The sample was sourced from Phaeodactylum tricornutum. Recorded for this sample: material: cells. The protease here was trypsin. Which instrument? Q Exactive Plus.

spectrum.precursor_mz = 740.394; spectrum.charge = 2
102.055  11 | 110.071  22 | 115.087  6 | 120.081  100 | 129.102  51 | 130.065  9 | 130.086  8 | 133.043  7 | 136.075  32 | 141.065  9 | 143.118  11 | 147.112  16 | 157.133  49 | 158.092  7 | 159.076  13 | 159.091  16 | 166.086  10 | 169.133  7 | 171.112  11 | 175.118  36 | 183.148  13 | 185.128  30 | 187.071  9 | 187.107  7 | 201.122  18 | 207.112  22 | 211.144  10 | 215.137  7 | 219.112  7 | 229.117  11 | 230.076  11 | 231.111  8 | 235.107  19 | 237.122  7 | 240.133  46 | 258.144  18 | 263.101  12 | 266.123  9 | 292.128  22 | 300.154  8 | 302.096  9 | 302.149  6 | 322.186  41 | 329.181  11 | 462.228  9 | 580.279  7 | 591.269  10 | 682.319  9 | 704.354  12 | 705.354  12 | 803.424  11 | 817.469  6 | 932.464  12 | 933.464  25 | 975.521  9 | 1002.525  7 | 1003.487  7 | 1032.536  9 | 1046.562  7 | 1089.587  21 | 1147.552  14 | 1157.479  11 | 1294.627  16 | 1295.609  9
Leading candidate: SFGVSSDLQSILAR
How sure: 0.90
Alternative assignments: -
Mods: none
Calculated monoisotopic mass: 1478.7729 Da
Intensity explained: 23%
Bond coverage: 4 of 13
Protein match: Uncharacterized protein (PTTT1_LOCUS11154, A0A8J9SYL6)
Peaks accounted for:
  175.118 y1
  1089.587 y10
  235.107 b2
  292.128 b3
  158.092 y1-NH3
  207.112 a2
  329.181 internal LQS
  120.081 Imm-F